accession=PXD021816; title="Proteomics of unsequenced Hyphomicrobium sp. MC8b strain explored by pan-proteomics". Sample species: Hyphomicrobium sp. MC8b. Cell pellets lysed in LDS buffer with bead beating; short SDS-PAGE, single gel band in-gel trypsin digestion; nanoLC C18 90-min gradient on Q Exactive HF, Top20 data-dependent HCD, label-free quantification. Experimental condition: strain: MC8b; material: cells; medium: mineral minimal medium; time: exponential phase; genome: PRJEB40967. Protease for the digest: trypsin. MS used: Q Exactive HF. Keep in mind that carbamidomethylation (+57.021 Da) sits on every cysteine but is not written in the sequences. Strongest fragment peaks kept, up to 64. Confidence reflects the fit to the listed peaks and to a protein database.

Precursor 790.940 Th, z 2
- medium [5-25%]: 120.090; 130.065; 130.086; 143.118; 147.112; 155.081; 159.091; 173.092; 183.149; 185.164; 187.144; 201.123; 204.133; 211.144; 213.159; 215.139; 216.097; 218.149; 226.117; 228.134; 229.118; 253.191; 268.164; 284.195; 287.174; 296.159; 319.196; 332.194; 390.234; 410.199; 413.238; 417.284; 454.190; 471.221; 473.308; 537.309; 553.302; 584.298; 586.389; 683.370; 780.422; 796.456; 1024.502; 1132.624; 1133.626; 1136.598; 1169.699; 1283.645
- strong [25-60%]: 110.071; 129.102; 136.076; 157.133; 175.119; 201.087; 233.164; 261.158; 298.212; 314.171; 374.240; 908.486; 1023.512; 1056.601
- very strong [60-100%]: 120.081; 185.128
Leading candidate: IALFIDGANLYATAK (confidence 99%)
PTMs: none
Protein match: NYN domain-containing protein (HYPDE_34178, N0B8G4)
Neutral mass: 1579.865 Da
Residues whose order the peaks leave open: I1-A2, G7-A8, N9-L10
Assignments: 185.128 [b2]; 120.081 [imm. F]; 129.102 [y1-18]; 298.212 [b3]; 1023.512 [y10]; 136.076 [imm. Y]; 157.133 [a2]; 374.240 [int(LFI)]; 908.486 [y9]; 1136.598 [y11]; 332.194 [int(ALF)]; 553.302 [y5]; 390.234 [y4]; 201.123 [y2-17]; 147.112 [y1]; 319.196 [y3]; 1283.645 [y12]; 780.422 [y7]; 218.149 [y2]; 130.086 [y1-17]